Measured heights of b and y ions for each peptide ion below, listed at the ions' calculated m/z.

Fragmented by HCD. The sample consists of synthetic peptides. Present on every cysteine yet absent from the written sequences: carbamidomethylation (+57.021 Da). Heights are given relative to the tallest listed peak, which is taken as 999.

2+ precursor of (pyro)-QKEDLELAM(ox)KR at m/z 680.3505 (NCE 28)
175.119	519	y1
240.134	470	b2
303.214	170	y2
369.177	390	b3
450.249	300	y3
484.204	999	b4
496.266	210	y8 2+
521.286	659	y4
560.787	270	y9 2+
597.288	410	b5
634.370	849	y5
726.330	270	b6
763.413	979	y6
839.415	160	b7
876.497	599	y7
910.452	130	b8
991.524	410	y8
1120.567	200	y9
1185.582	120	b10

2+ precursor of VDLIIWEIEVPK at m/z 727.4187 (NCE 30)
147.113	70	y1
215.103	210	b2
244.166	519	y2
328.187	999	b3
343.234	170	y3
441.271	390	b4
472.277	90	y4
507.287	30	y8 2+
554.355	70	b5
585.361	110	y5
714.403	220	y6
740.434	40	b6
869.477	60	b7
900.483	759	y7
982.561	10	b8
1013.567	759	y8
1111.603	40	b9
1126.651	180	y9
1239.735	50	y10
1354.762	30	y11

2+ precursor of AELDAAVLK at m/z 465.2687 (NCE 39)
147.113	484	y1
201.087	999	b2
260.197	844	y2
314.171	31	b3
359.265	319	y3
429.198	31	b4
430.302	216	y4
500.235	51	b5
501.340	340	y5
616.366	402	y6
729.451	247	y7
858.493	21	y8

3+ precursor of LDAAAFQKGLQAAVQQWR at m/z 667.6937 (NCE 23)
175.119	70	y1
229.118	410	b2
300.155	380	b3
309.161	30	y4 2+
358.696	80	y5 2+
361.198	120	y2
371.193	250	b4
394.214	40	y6 2+
429.733	60	y7 2+
442.230	230	b5
451.740	20	b9 2+
489.257	180	y3
493.762	120	y8 2+
508.282	40	b10 2+
550.304	20	y9 2+
572.311	190	b11 2+
578.815	30	y10 2+
589.298	100	b6
607.830	280	b12 2+
617.315	470	y4
642.862	110	y11 2+
643.349	330	b13 2+
692.883	120	b14 2+
706.891	250	y12 2+
716.384	420	y5
756.912	30	b15 2+
780.426	839	y13 2+
787.421	330	y6
815.944	999	y14 2+
820.941	40	b16 2+
845.452	40	b8
851.463	420	y15 2+
858.458	330	y7
886.981	579	y16 2+
902.473	50	b9
913.981	20	b17 2+
944.495	210	y17 2+
986.517	100	y8
1015.557	110	b10
1143.616	40	b11
1156.622	40	y10
1214.653	20	b12
1285.690	30	b13

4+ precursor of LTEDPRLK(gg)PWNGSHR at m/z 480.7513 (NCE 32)
156.593	10	y2 2+
175.119	250	y1
215.139	270	b2
228.619	20	y4 2+
285.140	20	y7 3+
285.641	40	y5 2+
312.178	50	y2
344.182	30	b3
399.210	100	y3
427.207	250	y7 2+
456.231	679	y4
459.209	120	b4
487.932	270	y11 3+
526.275	20	y12 3+
548.276	60	y8 2+
569.289	20	y13 3+
570.274	729	y5
602.971	20	y14 3+
682.868	20	y10 2+
712.362	30	b6
731.395	999	y11 2+
732.883	30	b11 2+
756.354	200	y6
788.908	50	y12 2+
853.406	450	y7

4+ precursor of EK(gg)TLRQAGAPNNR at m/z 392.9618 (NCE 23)
175.119	30	y1
250.632	999	y4 2+
286.151	10	y5 2+
289.162	110	y2
314.510	20	b7 3+
333.517	40	b8 3+
372.188	20	b2
403.205	360	y3
435.743	40	b6 2+
471.262	80	b7 2+
499.773	519	b8 2+
500.258	899	y4
535.291	400	b9 2+
571.295	20	y5
599.326	20	y11 2+
742.421	10	b5
870.479	10	b6
998.538	20	b8

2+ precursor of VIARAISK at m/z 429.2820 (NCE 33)
147.113	200	y1
213.160	100	b2
234.145	250	y2
256.171	20	b5 2+
284.197	10	b3
323.206	30	y6 2+
379.748	200	y7 2+
418.266	20	y4
440.298	60	b4
511.335	160	b5
574.367	40	y5
624.419	290	b6
645.404	999	y6
711.451	210	b7
758.488	430	y7

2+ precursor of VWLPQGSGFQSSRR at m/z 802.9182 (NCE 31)
175.119	160	y1
286.155	819	b2
399.239	90	b3
491.247	20	y9 2+
505.284	10	y4
555.276	20	y10 2+
603.802	999	y11 2+
660.344	370	y12 2+
753.384	130	y13 2+
780.411	30	y6
981.486	50	y9
1206.597	290	y11
1319.682	20	y12
1430.718	50	b13

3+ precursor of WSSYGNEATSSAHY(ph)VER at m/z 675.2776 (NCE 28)
175.119	160	y1
274.119	290	b2
361.151	30	b3
403.230	100	y3
514.714	100	y8 2+
565.237	190	y9 2+
600.756	310	y10 2+
646.260	180	y4
665.277	280	y11 2+
722.299	210	y12 2+
750.809	899	y13 2+
783.319	220	y5
832.341	549	y14 2+
854.356	150	y6
875.857	999	y15 2+
919.373	819	y16 2+
941.388	210	y7
1028.420	290	y8
1129.467	260	y9
1200.505	190	y10

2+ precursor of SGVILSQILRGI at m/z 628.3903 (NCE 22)
145.061	10	b2
189.123	140	y2
244.129	589	b3
345.224	569	y3
357.213	659	b4
450.287	20	y8 2+
458.309	330	y4
470.297	509	b5
506.829	260	y9 2+
534.332	999	b10 2+
556.364	50	y10 2+
557.329	120	b6
562.843	240	b11 2+
571.393	220	y5
685.388	110	b7
699.451	230	y6
786.483	959	y7
798.472	190	b8
899.567	639	y8
911.556	190	b9
1012.651	230	y9
1067.657	100	b10
1124.679	60	b11